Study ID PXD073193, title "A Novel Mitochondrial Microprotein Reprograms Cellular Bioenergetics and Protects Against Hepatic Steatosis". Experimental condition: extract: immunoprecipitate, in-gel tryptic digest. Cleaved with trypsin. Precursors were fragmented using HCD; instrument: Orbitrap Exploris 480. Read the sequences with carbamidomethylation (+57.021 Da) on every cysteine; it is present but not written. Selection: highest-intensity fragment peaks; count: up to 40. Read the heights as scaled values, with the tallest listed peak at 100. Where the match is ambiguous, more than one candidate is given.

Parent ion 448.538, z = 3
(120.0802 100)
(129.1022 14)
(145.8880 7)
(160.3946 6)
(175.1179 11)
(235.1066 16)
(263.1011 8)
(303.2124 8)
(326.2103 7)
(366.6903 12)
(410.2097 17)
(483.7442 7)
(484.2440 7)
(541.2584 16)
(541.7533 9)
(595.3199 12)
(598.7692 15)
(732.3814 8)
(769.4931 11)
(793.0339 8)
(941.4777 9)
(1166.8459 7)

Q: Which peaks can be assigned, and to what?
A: 175.1179 = y1 +R; 303.2124 = y2 +K; 595.3199 = y4 +YE; 732.3814 = y5 +H; 366.6903 = y5++; 410.2097 = y6++ +S; 483.7442 = y7++ +F; 541.2584 = y8++ +D; 598.7692 = y9++ +D; 263.1011 = b2 +FD; 235.1066 = a2; 120.0802 = imm(F); 484.2440 = y7++ M+1

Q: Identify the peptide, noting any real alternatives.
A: FDDFSHYEKR
How sure: 99%
Other candidates: none close